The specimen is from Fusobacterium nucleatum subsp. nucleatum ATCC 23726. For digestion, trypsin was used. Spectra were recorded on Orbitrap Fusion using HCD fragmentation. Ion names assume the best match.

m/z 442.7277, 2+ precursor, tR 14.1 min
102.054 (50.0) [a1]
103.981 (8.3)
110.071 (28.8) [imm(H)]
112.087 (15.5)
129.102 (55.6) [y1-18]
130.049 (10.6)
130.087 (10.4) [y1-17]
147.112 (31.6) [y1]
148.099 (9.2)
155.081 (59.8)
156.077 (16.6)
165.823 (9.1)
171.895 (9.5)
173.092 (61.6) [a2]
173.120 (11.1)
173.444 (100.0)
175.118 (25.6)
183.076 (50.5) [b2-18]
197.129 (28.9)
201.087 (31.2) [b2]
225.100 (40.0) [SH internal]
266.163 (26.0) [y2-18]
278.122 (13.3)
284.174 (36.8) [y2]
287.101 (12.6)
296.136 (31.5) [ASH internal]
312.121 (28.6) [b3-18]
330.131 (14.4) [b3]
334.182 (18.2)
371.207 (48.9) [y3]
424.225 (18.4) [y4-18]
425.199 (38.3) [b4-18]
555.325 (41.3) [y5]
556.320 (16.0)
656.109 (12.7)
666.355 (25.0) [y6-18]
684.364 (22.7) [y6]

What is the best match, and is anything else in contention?
EAEIASHK, probability 0.99